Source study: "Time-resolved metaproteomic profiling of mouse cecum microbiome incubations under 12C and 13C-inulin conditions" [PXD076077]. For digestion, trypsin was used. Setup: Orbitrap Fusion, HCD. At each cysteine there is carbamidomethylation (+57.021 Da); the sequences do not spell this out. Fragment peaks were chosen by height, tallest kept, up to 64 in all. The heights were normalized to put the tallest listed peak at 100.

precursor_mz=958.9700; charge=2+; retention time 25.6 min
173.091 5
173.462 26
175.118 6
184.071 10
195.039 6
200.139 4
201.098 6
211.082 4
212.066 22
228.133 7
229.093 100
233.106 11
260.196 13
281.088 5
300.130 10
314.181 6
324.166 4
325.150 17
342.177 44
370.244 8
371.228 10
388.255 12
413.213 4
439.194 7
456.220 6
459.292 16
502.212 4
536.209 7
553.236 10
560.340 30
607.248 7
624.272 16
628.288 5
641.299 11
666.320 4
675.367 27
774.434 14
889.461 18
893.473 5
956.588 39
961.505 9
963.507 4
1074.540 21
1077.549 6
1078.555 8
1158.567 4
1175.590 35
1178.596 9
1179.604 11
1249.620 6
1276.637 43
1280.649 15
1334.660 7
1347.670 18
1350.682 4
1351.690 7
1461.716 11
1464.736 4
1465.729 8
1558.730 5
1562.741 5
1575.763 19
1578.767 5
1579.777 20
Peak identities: 260.196 y2+; 388.255 y3+; 459.292 y4+; 560.340 y5+; 675.367 y6+; 774.434 y7+; 889.461 y8+; 1074.540 y10+; 1175.590 y11+; 1276.637 y12+; 1347.670 y13+; 1461.716 y14+; 1575.763 y15+; 229.093 b2+; 342.177 b3+; 456.220 b4+; 641.299 b6+; 370.244 y3-H2O+; 371.228 y3-NH3+; 1158.567 y11-NH3+; 1558.730 y15-NH3+; 211.082 b2-H2O+; 212.066 b2-NH3+; 324.166 b3-H2O+; 325.150 b3-NH3+; 439.194 b4-NH3+; 553.236 b5-NH3+; 624.272 b6-NH3+; 201.098 a2+; 314.181 a3+; 173.091 internal AT; 200.139 internal NI-CO; 228.133 internal NI; 300.130 internal NNA; 413.213 internal INNA
Peptide call: NNINNATTNADVDTAQIK, probability 99%
Chemical formula: C77H129N25O32
Error: +1.0 ppm
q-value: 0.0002
Order not fixed by the main ion series: N9-A10, I17-K18